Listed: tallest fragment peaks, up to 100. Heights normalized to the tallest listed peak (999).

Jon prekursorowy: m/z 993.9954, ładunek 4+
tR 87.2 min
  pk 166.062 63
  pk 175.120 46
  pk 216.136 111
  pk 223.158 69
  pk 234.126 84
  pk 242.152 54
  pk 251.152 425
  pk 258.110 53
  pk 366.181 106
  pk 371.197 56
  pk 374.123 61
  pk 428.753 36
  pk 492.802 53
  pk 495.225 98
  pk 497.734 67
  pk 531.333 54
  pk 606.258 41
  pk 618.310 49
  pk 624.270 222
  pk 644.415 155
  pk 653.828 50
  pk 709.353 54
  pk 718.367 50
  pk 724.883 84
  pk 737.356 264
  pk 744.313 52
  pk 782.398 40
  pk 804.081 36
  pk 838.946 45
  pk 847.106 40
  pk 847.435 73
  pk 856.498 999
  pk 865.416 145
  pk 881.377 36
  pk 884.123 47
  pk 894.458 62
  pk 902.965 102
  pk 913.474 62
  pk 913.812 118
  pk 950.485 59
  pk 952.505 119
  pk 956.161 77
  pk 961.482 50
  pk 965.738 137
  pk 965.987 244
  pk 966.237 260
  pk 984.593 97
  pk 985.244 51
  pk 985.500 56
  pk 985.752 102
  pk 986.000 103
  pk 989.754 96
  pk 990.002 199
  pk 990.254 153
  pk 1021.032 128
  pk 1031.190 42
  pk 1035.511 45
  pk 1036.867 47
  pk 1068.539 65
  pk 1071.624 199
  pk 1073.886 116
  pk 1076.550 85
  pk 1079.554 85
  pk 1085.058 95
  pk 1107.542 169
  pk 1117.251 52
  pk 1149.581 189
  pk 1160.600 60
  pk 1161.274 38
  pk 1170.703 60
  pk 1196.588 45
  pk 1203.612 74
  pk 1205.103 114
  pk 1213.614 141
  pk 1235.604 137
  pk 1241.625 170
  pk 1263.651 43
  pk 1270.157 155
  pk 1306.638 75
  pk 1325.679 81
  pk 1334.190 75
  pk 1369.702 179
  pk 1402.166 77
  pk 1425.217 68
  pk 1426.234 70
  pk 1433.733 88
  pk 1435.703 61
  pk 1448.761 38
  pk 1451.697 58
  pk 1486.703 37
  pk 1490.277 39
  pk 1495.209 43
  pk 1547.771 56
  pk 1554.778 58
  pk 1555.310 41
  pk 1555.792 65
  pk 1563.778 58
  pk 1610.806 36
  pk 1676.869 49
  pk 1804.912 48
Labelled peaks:
ion	m/z
y(1) +R	175.120
y(5)	531.333
y(6) +L	644.415
y(8) +PD	856.498
y(8) 2+	428.753
y(9) +K	984.593
y(9) 2+	492.802
y(10) +S	1071.624
y(11) +V	1170.703
y(13) +M(diox)D	1448.761
y(13) 2+	724.883
y(14) +D	1563.778
y(14) 2+	782.398
y(15) +I	1676.869
y(15) 2+	838.946
y(16) +Q	1804.912
y(16) 2+	902.965
y(17) 2+ +V	952.505
y(18) 2+ +H	1021.032
y(19) 2+ +Q	1085.058
y(20) 2+ +E	1149.581
y(21) 2+ +Q	1213.614
y(22) 2+ +I	1270.157
y(22) 3+	847.106
y(23) 2+ +Q	1334.190
y(24) 2+ +A	1369.702
y(24) 3+	913.474
y(25) 2+ +Q	1433.733
y(25) 3+	956.161
y(26) 2+ +L	1490.277
y(27) 3+ +E	1036.867
y(28) 3+ +Q	1079.554
y(29) 3+ +I	1117.251
y(32) 3+ +DEE	1241.625
y(33) 4+ +H	965.738
b(2) +LH	251.152
b(3) +D	366.181
b(4) +E	495.225
b(5) +E	624.270
b(6) +I	737.356
b(7) +Q	865.416
b(8) 2+ +E	497.734
b(9) +L	1107.542
b(10) +Q	1235.604
b(10) 2+	618.310
b(11) +A	1306.638
b(11) 2+	653.828
b(13) +QI	1547.771
b(17) 2+	1035.511
b(20) 3+ +VQI	804.081
b(23) 2+ +DM(diox)D	1402.166
b(24) 2+ +V	1451.697
b(25) 2+ +S	1495.209
y(16)-NH3 2+	894.458
y(19)-NH3 2+	1076.550
y(21)-NH3 2+	1205.103
y(23)-NH3 2+	1325.679
y(25)-NH3 2+	1425.217
b(5)-H2O	606.258
b(25)-NH3 2+	1486.703
a(2)	223.158
p-NH3 4+	989.754
internal SK	216.136
internal IQ	242.152
internal QE	258.110
internal EIQ	371.197
internal DEE	374.123
y(22) 3+ isotope	847.435
y(24) 3+ isotope	913.812
y(33) 4+ isotope	965.987
y(33) 4+ 2nd isotope	966.237
p-NH3 4+ isotope	990.002
p-NH3 4+ 2nd isotope	990.254
Top hit: LHDEEIQELQAQIQEQHVQIDM(diox)DVSKPDLTAALR
Estimated confidence: 85%
Other candidates: another sequence or form (15%)
Mass error: -0.2 ppm; Intensity explained: 83%; Bond coverage: 28 of 33; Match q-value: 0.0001; Observed mass: 3971.952 Da; Stretches of unproven order: M22-D23, P27-D28, T30-L33

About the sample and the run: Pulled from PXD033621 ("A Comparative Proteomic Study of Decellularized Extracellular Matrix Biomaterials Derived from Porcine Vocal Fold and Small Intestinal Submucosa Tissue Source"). Sampled organism(s): Sus scrofa. Recorded for this sample: material: small intestinal submucosa; treatment: decellularized (commercial). Proteolysis was carried out with trypsin. Recorded on Orbitrap Fusion.